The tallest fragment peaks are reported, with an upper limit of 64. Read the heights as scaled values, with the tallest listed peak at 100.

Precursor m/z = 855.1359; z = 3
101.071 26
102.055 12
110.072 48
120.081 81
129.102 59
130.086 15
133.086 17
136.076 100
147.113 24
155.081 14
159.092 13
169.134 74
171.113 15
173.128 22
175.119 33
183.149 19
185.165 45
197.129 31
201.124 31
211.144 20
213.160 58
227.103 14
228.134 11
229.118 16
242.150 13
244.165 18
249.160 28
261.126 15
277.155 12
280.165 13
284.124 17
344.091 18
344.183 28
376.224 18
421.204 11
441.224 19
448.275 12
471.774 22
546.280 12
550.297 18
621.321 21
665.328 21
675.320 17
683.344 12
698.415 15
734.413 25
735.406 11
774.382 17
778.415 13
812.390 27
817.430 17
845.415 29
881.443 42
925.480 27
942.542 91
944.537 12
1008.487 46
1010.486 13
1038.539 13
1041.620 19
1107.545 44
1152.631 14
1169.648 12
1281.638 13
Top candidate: KYETVIM(+15.99)PVFGIQVPFHISTIK
Estimated confidence: firm
Monoisotopic mass: 2562.3920 Da
Share of listed intensity explained: 42%
Backbone bonds with an ion: 12 of 21
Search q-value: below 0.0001
Protein: FACT complex subunit spt16 (dre4, Q8IRG6)
Protein positions: 540-561
Species: Drosophila melanogaster
Observed mass: 2562.386 Da
Order not fixed by the main ion series: K1-E3, T4-V5, P8-G11, P15-F16, H17-I18, S19-T20
Peak labels:
- y1, 147.113
- y4, 448.275
- y6, 698.415
- y8, 942.542
- y8 2+, 471.774
- y9, 1041.620
- y10, 1169.648
- b3, 421.204
- b5, 621.321
- b6, 734.413
- b7, 881.443
- b7 2+, 441.224
- b11, 1281.638
- b20 2+, 1152.631
- y1-H2O, 129.102
- y1-NH3, 130.086
- y13-NH3 2+, 735.406
- imm Q, 101.071
- imm E, 102.055
- imm H, 110.072
- imm F, 120.081
- imm Y, 136.076

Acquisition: Species sampled: Drosophila melanogaster. Protease: trypsin. MS2 spectra: HCD, acquired on Q Exactive.